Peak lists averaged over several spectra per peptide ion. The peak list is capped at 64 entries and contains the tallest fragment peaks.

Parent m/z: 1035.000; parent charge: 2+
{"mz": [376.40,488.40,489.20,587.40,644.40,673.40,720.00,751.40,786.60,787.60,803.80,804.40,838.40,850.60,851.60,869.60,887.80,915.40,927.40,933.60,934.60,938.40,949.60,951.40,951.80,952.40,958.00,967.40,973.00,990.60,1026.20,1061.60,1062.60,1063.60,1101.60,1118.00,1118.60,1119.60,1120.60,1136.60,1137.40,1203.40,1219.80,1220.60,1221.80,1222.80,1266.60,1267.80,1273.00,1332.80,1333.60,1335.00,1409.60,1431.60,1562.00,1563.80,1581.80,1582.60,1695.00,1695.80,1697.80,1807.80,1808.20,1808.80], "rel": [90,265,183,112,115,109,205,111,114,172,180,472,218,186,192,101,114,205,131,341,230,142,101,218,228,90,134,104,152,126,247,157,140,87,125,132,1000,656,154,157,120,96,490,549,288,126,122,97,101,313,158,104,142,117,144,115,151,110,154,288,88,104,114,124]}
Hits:
1. M[+15.9949]FVDEVITGQEC[+57.0215]GVLLDK (very strong)
Modified residues: oxidation on M1 and carbamidomethylation on C12 | Order not shown by the fragments: M1-V3, D4-V6, D17-K18
Interpreted peaks:
y4 488.40
y5 587.40
y6 644.40
y7-H2O 786.60
y7 804.40
y15++ 838.40
b7 850.60
y8 933.60
y8 iso1 934.60
b8 951.40
b9-H2O 990.60
precursor-H2O++ 1026.20
y9 1061.60
y10-NH3 1101.60
y10 1118.60
y10 iso1 1119.60
b10 1136.60
b10 iso1 1137.40
y11 1219.80
y12 1332.80
b14-H2O 1563.80
b14 1581.80
b15 1695.00
b16 1807.80

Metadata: This sample is of Danio rerio origin. The fragments were produced by CID. Expect fragment mass errors of up to 0.5 m/z.